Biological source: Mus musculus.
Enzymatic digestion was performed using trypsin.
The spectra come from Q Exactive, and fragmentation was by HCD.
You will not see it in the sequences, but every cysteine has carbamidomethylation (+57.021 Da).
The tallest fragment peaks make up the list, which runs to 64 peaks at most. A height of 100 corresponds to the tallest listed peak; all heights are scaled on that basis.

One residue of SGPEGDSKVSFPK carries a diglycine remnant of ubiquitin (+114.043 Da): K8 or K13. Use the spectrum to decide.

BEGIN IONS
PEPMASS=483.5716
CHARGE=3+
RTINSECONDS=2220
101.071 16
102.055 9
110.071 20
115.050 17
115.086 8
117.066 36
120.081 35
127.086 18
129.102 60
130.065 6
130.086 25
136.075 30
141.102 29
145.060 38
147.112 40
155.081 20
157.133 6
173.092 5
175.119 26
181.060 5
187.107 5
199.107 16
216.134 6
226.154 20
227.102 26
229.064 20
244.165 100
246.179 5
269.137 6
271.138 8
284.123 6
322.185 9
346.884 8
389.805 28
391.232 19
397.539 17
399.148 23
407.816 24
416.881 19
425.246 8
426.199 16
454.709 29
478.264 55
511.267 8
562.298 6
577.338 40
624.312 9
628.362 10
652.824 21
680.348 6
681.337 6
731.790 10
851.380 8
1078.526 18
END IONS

The answer is K8, corresponding to SGPEGDSK(+114.04)VSFPK. The assignment to K8 agrees with y2 at 244.165, y4 at 478.264 and y5 at 577.338, while the assignment to K13 does not.

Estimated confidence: very strong, 99%
Peak labels: 102.055 (Imm-E), 117.066 (a2), 120.081 (Imm-F), 129.102 (y1-H2O), 130.086 (y1-NH3), 145.060 (b2), 147.112 (y1), 226.154 (y2-H2O), 244.165 (y2), 284.123 (int(GPE)), 391.232 (y3), 399.148 (int(PEGD)), 478.264 (y4), 511.267 (y8++), 577.338 (y5), 652.824 (y11++), 681.337 (y12++)